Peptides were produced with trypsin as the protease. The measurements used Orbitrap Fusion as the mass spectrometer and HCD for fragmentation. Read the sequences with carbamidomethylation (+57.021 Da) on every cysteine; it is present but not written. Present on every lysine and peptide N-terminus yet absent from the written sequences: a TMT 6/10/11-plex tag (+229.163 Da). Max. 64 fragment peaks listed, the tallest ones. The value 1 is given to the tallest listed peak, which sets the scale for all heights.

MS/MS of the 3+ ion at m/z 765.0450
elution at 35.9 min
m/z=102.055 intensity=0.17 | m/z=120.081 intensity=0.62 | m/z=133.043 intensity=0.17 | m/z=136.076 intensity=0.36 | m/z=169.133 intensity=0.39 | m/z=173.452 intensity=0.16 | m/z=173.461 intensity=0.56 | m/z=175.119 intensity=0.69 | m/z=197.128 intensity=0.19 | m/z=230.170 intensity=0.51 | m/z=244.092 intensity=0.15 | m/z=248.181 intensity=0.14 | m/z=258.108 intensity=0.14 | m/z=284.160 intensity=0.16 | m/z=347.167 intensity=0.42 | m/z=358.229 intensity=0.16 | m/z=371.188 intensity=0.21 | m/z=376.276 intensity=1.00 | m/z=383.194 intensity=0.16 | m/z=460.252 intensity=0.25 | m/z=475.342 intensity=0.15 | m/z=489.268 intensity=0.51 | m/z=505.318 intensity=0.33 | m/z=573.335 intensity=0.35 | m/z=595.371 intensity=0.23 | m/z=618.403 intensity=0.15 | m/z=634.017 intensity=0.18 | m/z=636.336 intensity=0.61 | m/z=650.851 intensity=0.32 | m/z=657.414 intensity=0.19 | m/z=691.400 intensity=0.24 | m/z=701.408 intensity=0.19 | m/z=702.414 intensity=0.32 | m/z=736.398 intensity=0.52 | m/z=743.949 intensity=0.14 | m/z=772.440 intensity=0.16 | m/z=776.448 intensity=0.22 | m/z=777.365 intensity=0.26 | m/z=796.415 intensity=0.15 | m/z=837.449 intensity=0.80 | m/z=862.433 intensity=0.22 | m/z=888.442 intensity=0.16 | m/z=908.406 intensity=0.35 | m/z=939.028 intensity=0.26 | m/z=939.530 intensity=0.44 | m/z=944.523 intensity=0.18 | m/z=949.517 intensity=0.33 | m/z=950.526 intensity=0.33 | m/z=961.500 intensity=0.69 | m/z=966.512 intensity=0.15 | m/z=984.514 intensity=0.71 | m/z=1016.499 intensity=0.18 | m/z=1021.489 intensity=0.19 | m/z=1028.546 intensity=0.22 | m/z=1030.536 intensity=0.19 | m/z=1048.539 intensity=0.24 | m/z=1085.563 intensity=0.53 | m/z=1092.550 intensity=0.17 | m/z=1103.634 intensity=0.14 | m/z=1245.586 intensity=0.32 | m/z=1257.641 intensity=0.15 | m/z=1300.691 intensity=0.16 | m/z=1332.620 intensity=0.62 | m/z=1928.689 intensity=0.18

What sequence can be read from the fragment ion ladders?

The 3+ precursor ion, m/z 765.0450, has neutral mass 2292.113 Da.

Stepping through the y ions from the C-terminus, beginning from water plus a proton (19.018):
y1 175.119: +156.101 = R
y3 347.167: +172.048 = a gap that fits D + G (order open)
y4 460.252: +113.085 = L/I
y5 573.335: +113.083 = L/I
y6 736.398: +163.063 = Y
y7 837.449: +101.051 = T
y8 984.514: +147.065 = F
y9 1085.563: +101.049 = T
y10 1245.586: +160.023 = C(+57.02)
y11 1332.620: +87.034 = S
Beyond the last y ion, up to the whole peptide (MH+): 960.50 = residues not identified by this step

Series: b; read from: N-terminus; start: a proton (1.007):
b1 358.229: +357.222 = Q with the terminal +229.16
b2 489.268: +131.039 = M
b3 636.336: +147.068 = F
b5 862.433: +226.097 = a gap that fits E + P (order open)
b6 961.500: +99.067 = V
b7 1048.539: +87.039 = S

Combined: QMF{226.097}VSCTFTYLL{172.048}R. These steps give only the mass of each gap. Any L could be I.

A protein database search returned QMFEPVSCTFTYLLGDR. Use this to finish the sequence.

The gap of 226.097 is EP, calculated 226.095.
The gap of 172.048 is GD, calculated 172.048.
Calculated mass 2292.112 Da; observed 2292.113 Da.

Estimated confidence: secure, 99%
Assignments: [(175.119, "y1"), (347.167, "y3"), (460.252, "y4"), (573.335, "y5"), (736.398, "y6"), (837.449, "y7"), (984.514, "y8"), (1085.563, "y9"), (1245.586, "y10"), (1332.620, "y11"), (358.229, "b1"), (489.268, "b2"), (636.336, "b3"), (862.433, "b5"), (961.500, "b6"), (1048.539, "b7"), (966.512, "y8-H2O"), (169.133, "PV-CO internal"), (197.128, "PV internal"), (284.160, "PVS internal"), (102.055, "Imm-E"), (120.081, "Imm-F"), (133.043, "Imm-C(cam)"), (136.076, "Imm-Y"), (230.170, "tag ion")]